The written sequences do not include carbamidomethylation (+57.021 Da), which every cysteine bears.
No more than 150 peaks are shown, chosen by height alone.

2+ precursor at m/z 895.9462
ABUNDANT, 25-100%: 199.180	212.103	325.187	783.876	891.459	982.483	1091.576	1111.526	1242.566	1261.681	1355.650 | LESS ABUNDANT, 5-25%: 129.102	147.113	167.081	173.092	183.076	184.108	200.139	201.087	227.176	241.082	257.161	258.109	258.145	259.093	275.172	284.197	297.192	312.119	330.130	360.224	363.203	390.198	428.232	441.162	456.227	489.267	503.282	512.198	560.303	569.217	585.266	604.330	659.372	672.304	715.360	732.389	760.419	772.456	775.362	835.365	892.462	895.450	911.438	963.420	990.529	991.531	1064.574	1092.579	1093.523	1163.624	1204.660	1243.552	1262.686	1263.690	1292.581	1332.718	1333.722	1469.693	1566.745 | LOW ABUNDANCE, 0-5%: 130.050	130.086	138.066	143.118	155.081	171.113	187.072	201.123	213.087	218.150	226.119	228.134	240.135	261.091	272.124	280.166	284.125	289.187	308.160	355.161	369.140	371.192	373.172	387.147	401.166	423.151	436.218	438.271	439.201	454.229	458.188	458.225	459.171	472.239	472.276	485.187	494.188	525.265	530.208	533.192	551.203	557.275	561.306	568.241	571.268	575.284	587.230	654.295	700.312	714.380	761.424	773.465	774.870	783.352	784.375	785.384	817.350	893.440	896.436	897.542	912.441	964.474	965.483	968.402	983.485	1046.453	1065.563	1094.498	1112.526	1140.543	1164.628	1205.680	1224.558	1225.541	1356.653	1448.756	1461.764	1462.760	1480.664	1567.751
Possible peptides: {"EAEEAGLTVMTVAEAAAK": "confident, 99%"}
Mods: none; Elemental formula: C75H127N19O29S; Theoretical neutral mass: 1789.8768 Da; Precursor mass error: +0.6 ppm; Share of listed intensity explained: 31%; Cleavages seen: 16 of 17; Protein: Ketol-acid reductoisomerase (NADP(+)) (ilvC, A0A857DHG1); Order not fixed by the main ion series: E1-A2
Matched peaks: y1-H2O 129.102, y1-NH3 130.086, y1 147.113, a2 173.092, b2-H2O 183.076, y2-H2O 200.139, b2 201.087, y2-NH3 201.123, y2 218.150, EAG internal 258.109, AEA internal 272.124, y3 289.187, b3-H2O 312.119, b3 330.130, y4 360.224, EAGL internal 371.192, AEEA internal 401.166, b4-H2O 441.162, b4 459.171, y5-NH3 472.239, y5 489.267, b5-H2O 512.198, b5 530.208, y6 560.303, y6 isotope 561.306, b6-H2O 569.217, b6 587.230, y7 659.372, b7 700.312, y8 760.419, y8 isotope 761.424, b8-H2O 783.352, y9 891.459, y9 isotope 892.462, y10 990.529, y10 isotope 991.531, y11 1091.576, y11 isotope 1092.579, y12 1204.660, y13 1261.681, y13 isotope 1262.686, y13 2nd isotope 1263.690, y14 1332.718, y14 isotope 1333.722, y15 1461.764, y15 isotope 1462.760

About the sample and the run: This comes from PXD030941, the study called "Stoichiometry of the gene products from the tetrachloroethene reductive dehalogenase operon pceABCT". Source organism: Dehalobacter restrictus. Enzymatic digestion was performed using trypsin. Acquisition details: instrument Orbitrap Exploris 480, fragmentation HCD.